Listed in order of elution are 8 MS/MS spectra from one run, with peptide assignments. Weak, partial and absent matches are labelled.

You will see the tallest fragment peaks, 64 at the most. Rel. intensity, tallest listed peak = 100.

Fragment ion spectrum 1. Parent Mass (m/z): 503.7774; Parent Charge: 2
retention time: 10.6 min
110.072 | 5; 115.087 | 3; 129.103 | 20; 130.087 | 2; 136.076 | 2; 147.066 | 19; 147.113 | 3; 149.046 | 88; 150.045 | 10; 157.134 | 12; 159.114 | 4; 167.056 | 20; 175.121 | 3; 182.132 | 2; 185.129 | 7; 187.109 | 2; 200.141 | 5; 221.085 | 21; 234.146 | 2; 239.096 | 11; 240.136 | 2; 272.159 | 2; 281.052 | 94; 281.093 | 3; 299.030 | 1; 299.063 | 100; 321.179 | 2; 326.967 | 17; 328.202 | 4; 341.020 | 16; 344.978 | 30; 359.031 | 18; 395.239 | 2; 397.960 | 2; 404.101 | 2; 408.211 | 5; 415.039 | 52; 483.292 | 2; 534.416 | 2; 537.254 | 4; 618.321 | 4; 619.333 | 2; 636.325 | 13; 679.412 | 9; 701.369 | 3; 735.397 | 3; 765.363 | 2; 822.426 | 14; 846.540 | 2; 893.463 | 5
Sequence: LASVVESSSK, 0.90
Elemental formula: C42H75N11O17
Theoretical neutral mass: 1005.5342 Da
Matched intensity: 14%
Bonds covered: 9 of 9
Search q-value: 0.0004
Cleavage: one end was not made by the enzyme
Annotated peaks:
m/z 129.103: y1-18
m/z 130.087: y1-17
m/z 147.113: y1
m/z 157.134: a2
m/z 185.129: b2
m/z 234.146: y2
m/z 272.159: b3
m/z 321.179: y3
m/z 408.211: y4
m/z 537.254: y5
m/z 636.325: y6
m/z 735.397: y7
m/z 822.426: y8
m/z 893.463: y9

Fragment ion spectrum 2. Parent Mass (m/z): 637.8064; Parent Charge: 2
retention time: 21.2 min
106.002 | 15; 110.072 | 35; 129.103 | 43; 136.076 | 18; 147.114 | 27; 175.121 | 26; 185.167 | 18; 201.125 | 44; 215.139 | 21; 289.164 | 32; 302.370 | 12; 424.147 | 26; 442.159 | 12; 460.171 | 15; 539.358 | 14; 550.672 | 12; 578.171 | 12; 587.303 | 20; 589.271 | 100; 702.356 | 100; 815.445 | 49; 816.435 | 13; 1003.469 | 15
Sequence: EGDSAILGQN(deam)GGR, 0.90
Elemental formula: C50H83N17O22
Theoretical neutral mass: 1273.5899 Da
Matched intensity: 49%
Bonds covered: 5 of 12
Annotated peaks:
m/z 175.121: y1
m/z 289.164: y3
m/z 442.159: b5-18
m/z 460.171: b5
m/z 589.271: y6
m/z 702.356: y7
m/z 815.445: y8

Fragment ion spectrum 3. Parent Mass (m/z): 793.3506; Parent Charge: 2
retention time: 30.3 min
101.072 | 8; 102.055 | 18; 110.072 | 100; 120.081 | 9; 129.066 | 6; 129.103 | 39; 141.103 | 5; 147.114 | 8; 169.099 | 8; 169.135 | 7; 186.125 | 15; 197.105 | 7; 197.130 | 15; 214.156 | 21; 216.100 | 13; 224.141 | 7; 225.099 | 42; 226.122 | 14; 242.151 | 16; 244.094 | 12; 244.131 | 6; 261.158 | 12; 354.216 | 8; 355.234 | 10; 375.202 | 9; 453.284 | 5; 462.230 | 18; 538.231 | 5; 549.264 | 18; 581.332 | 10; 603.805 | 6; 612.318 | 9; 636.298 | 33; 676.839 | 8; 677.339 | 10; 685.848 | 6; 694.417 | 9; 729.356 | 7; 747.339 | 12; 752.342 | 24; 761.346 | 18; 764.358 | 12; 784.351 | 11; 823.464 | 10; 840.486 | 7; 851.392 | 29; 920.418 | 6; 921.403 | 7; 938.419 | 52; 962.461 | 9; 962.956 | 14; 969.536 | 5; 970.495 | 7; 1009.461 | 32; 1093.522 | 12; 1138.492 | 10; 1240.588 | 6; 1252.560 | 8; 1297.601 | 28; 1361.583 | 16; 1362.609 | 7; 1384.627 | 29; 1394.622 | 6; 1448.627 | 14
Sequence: HSGFGENYRPQM(ox)F, 0.45
Annotated peaks:
m/z 101.072: imm Q
m/z 102.055: imm E
m/z 110.072: imm H
m/z 120.081: imm F
m/z 197.105: a2
m/z 225.099: b2
m/z 538.231: y4
m/z 761.346: prec-64^2
m/z 784.351: prec-18^2
m/z 1297.601: y11-64
m/z 1361.583: y11
m/z 1384.627: y12-64
m/z 1448.627: y12

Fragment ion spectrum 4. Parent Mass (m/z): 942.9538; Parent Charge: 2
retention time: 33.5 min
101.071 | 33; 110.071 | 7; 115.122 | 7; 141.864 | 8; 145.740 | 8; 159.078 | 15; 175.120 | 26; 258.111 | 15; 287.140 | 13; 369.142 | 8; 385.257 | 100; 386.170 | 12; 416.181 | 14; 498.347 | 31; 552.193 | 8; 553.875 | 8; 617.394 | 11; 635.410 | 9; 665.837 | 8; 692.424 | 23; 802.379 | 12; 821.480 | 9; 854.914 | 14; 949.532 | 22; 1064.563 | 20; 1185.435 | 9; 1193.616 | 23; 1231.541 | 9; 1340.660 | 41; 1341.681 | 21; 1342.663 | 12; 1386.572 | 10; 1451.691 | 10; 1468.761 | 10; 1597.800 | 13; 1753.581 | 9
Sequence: SAQEQFEDQEGHIPLR via the M+1 peak, 0.99
Elemental formula: C80H122N24O29
Theoretical neutral mass: 1882.8810 Da
Matched intensity: 77%
Bonds covered: 13 of 15
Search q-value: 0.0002
Annotated peaks:
m/z 101.071: imm Q
m/z 110.071: imm H
m/z 159.078: b2
m/z 175.120: y1
m/z 258.111: internal-QE
m/z 287.140: b3
m/z 385.257: y3
m/z 386.170: internal-QEQ
m/z 416.181: b4
m/z 498.347: y4
m/z 635.410: y5
m/z 692.424: y6
m/z 821.480: y7
m/z 854.914: y14-17^2
m/z 949.532: y8
m/z 1064.563: y9
m/z 1193.616: y10
m/z 1340.660: y11
m/z 1386.572: b12
m/z 1451.691: y12-17
m/z 1468.761: y12
m/z 1597.800: y13

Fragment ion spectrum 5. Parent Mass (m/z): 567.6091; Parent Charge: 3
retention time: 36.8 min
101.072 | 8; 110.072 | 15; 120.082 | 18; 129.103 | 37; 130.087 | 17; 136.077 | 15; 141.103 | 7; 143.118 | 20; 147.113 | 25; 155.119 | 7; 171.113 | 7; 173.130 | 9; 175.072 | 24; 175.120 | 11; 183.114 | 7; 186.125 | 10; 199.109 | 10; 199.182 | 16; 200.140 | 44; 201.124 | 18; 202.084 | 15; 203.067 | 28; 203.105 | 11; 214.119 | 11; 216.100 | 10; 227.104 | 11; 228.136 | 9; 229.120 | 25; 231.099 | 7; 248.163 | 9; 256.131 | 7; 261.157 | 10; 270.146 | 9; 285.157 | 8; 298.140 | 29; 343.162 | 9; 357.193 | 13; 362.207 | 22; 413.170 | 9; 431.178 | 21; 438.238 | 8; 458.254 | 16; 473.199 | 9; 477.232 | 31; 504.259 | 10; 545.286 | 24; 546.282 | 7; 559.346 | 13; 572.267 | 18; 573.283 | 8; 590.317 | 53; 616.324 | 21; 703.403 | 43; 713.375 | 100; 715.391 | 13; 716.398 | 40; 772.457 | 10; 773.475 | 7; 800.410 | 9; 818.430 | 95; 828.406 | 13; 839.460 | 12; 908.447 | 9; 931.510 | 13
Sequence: TEQNVSNVDPASPWR via the M+1 peak, 0.98
Elemental formula: C72H110N22O26
Theoretical neutral mass: 1698.7962 Da
Matched intensity: 22%
Bonds covered: 9 of 14
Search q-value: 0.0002
Annotated peaks:
m/z 101.072: imm Q
m/z 175.120: y1
m/z 203.105: a2
m/z 231.099: b2
m/z 256.131: internal-PAS
m/z 357.193: y6^2
m/z 458.254: y3
m/z 473.199: b4
m/z 545.286: y4
m/z 572.267: b5
m/z 616.324: y5
m/z 713.375: y6
m/z 828.406: y7

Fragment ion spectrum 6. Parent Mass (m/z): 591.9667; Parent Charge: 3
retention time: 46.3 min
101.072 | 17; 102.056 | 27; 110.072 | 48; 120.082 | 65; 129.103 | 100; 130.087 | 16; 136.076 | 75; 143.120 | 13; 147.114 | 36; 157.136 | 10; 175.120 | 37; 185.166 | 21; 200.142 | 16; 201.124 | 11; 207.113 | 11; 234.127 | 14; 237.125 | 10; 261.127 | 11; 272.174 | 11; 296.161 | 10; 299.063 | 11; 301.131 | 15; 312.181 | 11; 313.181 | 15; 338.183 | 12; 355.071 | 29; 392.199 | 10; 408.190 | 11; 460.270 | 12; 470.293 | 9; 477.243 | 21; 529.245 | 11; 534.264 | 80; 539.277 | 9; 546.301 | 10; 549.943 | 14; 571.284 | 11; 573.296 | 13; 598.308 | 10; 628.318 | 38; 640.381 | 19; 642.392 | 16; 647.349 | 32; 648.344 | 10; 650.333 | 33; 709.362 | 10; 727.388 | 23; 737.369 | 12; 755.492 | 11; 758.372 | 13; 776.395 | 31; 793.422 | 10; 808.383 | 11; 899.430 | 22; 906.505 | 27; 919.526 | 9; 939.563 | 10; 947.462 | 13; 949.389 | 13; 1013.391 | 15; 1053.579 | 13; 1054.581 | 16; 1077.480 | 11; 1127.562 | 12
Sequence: HYDLVVN(deam)GVELGGGSTR, 0.90
Elemental formula: C76H120N22O27
Theoretical neutral mass: 1772.8693 Da
Matched intensity: 37%
Bonds covered: 10 of 16
Annotated peaks:
m/z 102.056: imm E
m/z 110.072: imm H
m/z 136.076: imm Y
m/z 175.120: y1
m/z 301.131: b2
m/z 477.243: y5
m/z 529.245: b4
m/z 534.264: y6
m/z 628.318: b5
m/z 647.349: y7
m/z 709.362: b6-18
m/z 727.388: b6
m/z 758.372: y8-18
m/z 776.395: y8
m/z 899.430: b8

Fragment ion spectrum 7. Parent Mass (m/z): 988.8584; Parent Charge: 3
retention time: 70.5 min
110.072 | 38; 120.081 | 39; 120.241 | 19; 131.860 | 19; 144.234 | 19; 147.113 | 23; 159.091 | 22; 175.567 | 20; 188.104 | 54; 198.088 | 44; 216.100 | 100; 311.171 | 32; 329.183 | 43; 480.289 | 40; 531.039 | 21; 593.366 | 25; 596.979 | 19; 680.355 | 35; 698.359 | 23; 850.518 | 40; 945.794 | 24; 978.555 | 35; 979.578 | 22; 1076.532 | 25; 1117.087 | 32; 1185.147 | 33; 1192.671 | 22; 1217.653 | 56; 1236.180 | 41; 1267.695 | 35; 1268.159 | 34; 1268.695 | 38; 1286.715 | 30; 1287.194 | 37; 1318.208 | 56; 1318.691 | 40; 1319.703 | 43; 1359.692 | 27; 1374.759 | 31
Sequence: NTLTTSIM(ox)EQRPDAVVN(deam)VQSVAISFVK, 0.75; alternatively NTLTTSIM(ox)EQRPDAVVNVQSVAISFVK via the M+1 peak, 0.10
Annotated peaks for the first candidate:
m/z 120.081: imm F
m/z 147.113: y1
m/z 188.104: a2
m/z 198.088: b2-18
m/z 216.100: b2
m/z 311.171: b3-18
m/z 329.183: b3
m/z 480.289: y4
m/z 593.366: y5
m/z 850.518: y8
m/z 978.555: y9
m/z 1192.671: y11
m/z 1217.653: y22^2
m/z 1268.159: y23^2
m/z 1318.691: y24^2

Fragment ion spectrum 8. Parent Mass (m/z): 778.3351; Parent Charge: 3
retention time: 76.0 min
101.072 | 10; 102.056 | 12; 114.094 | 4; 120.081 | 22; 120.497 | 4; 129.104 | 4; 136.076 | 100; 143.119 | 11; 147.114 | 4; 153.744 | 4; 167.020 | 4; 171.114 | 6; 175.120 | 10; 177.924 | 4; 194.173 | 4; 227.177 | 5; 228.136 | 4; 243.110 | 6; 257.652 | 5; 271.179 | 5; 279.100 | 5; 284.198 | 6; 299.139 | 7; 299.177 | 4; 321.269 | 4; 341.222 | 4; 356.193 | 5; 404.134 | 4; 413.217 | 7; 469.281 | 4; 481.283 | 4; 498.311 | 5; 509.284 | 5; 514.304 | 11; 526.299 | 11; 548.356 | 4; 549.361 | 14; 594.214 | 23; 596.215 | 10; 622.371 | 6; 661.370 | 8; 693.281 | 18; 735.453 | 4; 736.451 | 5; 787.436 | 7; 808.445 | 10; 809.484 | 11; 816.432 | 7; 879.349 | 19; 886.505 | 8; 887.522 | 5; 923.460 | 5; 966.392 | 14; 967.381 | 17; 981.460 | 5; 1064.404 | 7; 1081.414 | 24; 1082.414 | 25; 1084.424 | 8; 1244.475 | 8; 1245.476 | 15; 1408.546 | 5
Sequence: EGEEDAYDEEEIDFFPIER via the M+1 peak, 0.80
Annotated peaks:
m/z 102.056: a1
m/z 120.081: imm F
m/z 136.076: imm Y
m/z 175.120: y1
m/z 257.652: y4^2
m/z 514.304: y4
m/z 661.370: y5
m/z 808.445: y6
m/z 923.460: y7

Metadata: The sample analysed here came from Saccharomyces cerevisiae. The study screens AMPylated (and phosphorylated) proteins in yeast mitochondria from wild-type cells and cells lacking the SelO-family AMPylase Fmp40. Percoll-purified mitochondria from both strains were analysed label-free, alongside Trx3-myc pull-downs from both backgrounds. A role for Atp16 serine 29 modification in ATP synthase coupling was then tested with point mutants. Sample conditions: material: mitochondria; genotype: fmp40 deletion; method: Orbitrap Exploris 480, DDA positive mode. Protein cleavage by trypsin. Fragmentation type: HCD.